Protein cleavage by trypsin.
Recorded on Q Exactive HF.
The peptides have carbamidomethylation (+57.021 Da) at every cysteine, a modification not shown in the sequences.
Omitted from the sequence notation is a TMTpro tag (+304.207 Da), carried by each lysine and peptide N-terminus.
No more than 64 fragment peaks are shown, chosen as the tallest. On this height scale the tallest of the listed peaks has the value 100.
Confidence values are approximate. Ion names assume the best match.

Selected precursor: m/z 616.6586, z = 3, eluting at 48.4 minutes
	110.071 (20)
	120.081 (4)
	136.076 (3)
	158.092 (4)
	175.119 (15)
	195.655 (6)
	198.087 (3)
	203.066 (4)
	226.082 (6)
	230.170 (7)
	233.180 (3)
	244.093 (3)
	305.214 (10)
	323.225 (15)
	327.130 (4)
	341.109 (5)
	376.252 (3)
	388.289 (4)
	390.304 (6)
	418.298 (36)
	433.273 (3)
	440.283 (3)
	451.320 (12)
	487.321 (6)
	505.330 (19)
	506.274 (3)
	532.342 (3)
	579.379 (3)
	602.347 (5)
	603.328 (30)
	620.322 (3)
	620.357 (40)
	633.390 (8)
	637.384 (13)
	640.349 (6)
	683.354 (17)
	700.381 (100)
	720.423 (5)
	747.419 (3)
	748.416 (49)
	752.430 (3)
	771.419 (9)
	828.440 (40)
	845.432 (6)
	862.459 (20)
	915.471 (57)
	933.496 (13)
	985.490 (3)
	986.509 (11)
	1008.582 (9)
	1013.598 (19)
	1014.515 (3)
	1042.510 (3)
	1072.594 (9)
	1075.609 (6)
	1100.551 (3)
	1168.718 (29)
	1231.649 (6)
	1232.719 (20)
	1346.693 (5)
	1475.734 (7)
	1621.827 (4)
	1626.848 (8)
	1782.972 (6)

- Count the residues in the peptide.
  It contains 15 residues.

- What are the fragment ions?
  y1 +R 175.119
y4 +MTV 506.274
y5 +P 603.328
y6 +P 700.381
y7 +A 771.419
y8 +G 828.440
y9 +S 915.471
y10 +A 986.509
y11 +N 1100.551
b1 +I 418.298
b2 +S 505.330
b3 +D 620.357
b4 +Q 748.416
b5 +N 862.459
b6 +A 933.496
y1-NH3 158.092
y6-NH3 683.354
b2-H2O 487.321
b3-H2O 602.347
b5-NH3 845.432
a1 390.304
a4 720.423
int(SD) 203.066
int(DQ) 244.093
cleaved tag 305.214

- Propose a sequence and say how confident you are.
  ISDQNASGAPPMTVR
Chance of being right: 99%

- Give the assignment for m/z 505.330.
  Peak at m/z 505.330, assigned b2: the first 2 residues (IS), charge 1+.

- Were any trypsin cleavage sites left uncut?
  None.